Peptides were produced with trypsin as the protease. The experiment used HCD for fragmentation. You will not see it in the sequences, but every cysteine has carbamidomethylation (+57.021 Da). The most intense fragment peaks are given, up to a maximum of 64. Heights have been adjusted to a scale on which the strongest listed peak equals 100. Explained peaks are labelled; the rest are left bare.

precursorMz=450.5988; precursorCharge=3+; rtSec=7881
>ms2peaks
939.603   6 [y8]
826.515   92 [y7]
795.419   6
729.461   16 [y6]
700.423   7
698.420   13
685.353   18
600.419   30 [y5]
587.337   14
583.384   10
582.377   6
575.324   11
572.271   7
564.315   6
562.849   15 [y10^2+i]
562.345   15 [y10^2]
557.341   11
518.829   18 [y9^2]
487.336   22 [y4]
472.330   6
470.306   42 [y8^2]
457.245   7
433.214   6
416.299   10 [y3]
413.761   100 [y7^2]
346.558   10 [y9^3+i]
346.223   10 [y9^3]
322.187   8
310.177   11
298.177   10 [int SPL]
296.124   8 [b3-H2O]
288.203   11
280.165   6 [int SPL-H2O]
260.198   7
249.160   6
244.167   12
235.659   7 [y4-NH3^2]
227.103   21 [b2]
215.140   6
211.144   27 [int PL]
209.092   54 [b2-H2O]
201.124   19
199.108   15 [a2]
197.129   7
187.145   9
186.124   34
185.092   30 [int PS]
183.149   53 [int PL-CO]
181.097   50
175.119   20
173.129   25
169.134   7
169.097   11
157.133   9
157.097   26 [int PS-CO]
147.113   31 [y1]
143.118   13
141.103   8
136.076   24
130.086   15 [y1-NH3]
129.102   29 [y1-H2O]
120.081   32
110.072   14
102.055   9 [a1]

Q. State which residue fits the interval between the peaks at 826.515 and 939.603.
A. Measured gap 113.088 versus residue mass 113.084: a match to leucine or isoleucine (L/I).

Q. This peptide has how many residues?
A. 12 residues long.

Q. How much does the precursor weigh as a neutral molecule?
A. First m/z − 1.00728, then × 3: 1348.775 Da.

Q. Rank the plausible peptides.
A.
1) EPSPLPELALRK (0.99)